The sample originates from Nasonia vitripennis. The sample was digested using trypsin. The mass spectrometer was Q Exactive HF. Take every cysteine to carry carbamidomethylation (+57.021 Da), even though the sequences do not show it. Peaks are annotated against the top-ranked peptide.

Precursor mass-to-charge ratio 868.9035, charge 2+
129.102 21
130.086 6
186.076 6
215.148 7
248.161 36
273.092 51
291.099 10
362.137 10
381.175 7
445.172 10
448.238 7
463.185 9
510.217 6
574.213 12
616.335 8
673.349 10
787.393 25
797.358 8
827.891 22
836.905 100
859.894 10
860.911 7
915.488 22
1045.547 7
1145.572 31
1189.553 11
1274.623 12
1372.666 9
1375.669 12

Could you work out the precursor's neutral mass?
1735.792 Da, the result of (m/z minus 1.00728) times 2.

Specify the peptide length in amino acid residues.
Residues: 16.

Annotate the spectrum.
  248.161 y2 +TK
  448.238 y4 +AE
  616.335 y6 +PA
  673.349 y7 +G
  787.393 y8 +N
  915.488 y9 +K
  1145.572 y11 +TE
  1274.623 y12 +E
  1375.669 y13 +T
  291.099 b2 +(+42.01)-TM(+15.99)
  362.137 b3 +A
  463.185 b4 +T
  129.102 y1-H2O
  130.086 y1-NH3
  273.092 b2-H2O
  445.172 b4-H2O
  574.213 b5-H2O
  836.905 prec-CH4SO++
  859.894 prec-H2O++

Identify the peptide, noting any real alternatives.
(+42.01)-TM(+15.99)ATETEKNGPAAETK 0.99